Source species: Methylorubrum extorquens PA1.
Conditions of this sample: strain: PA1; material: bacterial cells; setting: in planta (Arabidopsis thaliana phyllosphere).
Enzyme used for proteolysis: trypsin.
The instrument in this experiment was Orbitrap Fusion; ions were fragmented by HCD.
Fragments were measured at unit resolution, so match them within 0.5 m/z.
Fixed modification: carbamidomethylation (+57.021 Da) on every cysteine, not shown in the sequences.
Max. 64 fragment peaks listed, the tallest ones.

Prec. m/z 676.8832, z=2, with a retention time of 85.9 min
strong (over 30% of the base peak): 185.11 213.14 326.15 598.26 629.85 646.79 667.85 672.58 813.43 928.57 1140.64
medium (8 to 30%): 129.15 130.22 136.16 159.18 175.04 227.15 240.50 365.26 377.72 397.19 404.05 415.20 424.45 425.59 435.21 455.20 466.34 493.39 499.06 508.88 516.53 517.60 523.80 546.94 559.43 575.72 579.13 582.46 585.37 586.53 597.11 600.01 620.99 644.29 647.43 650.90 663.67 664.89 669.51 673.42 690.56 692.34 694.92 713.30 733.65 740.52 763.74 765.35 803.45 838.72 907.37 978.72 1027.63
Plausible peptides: {"VILVDGSSFIFR": "firm"}
Modifications: none | Elemental formula: C64H101N15O17 | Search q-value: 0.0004 | Source protein: DNA polymerase I (polA, A0A1S1P3R8) | Residues: 19-30 | Organism: Methylorubrum extorquens
Annotation: 667.85 is p-H2O++, 928.57 is y8, 213.14 is b2, 185.11 is a2, 813.43 is y7, 1140.64 is y10, 326.15 is b3, 425.59 is b4, 1027.63 is y9, 435.21 is y3, 669.51 is y5, 175.04 is y1, 582.46 is y4